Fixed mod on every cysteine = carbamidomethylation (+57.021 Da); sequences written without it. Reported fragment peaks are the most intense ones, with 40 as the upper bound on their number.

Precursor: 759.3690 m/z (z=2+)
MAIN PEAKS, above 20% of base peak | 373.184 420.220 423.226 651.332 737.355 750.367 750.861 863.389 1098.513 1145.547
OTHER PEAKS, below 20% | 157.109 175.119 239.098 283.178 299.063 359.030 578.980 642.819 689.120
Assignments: 175.119 = y1 +R, 420.220 = y4 +TSG, 863.389 = y9, 1145.547 = y12 +PGK, 651.332 = y13++ +R, 373.184 = b3 +TDR, 1098.513 = b11, 157.109 = y1-H2O, 642.819 = y13-NH3++, 750.367 = prec-H2O++, 750.861 = prec-NH3++, 283.178 = int PGK
Putative IDs:
1. TDRPGKPGSSDTSGR	0.90
PTMs: none
Calculated monoisotopic mass: 1516.7230 Da
Precursor error: +0.3 ppm
Share of listed intensity explained: 82%
Bond coverage: 5 of 14
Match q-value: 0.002
Observed mass: 1516.723 Da

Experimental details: The study examines the function of DivIVA-domain proteins of Mycobacterium smegmatis, here the interaction partners of Msm5083 in lipid biogenesis. Anti-FLAG immunoprecipitates from a strain expressing 3XFLAG-tagged Msm5083 and from a control strain carrying the empty 3XFLAG vector, both grown 12 h, were compared in four biological replicates each. Peptides were produced with trypsin as the protease. Instrument used: orbitrap. Fragmentation used: HCD.